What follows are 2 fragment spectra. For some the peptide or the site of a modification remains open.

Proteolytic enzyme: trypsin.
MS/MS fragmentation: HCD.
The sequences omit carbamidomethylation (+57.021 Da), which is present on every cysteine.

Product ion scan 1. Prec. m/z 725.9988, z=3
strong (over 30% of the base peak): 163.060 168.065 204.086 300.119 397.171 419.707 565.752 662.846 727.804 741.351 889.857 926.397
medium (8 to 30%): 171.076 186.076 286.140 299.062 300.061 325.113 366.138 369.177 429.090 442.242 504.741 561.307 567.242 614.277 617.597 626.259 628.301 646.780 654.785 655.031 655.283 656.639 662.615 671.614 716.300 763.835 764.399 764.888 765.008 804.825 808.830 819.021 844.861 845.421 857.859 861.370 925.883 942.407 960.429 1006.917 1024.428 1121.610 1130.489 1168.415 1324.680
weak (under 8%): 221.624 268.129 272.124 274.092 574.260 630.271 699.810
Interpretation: STPRFGN(+1054.37)KSK [90%]
Molecular formula: C88H146N18O45
Monoisotopic mass: 2174.9689 Da
Error: +2.6 ppm
Matched intensity: 33%
Bond coverage: 2 of 9
Ion assignments:
286.140	b3
442.242	b4
221.624	b4++
171.076	b2-H2O
268.129	b3-H2O
168.065	HexNAc-2H2O
186.076	HexNAc-H2O
204.086	HexNAc
366.138	HexHexNAc
561.307	Y0++
662.846	Y1++
764.399	Y2++
845.421	Y3++
1121.610	Y0
1324.680	Y1

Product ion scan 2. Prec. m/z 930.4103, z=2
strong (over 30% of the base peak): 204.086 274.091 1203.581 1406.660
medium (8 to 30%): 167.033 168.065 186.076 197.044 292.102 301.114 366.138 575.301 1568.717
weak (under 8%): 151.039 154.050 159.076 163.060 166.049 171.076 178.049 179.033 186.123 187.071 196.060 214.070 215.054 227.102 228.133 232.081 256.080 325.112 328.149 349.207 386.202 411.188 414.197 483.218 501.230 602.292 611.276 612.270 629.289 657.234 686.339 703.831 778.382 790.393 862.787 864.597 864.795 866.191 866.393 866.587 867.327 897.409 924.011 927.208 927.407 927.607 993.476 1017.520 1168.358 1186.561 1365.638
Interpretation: unknown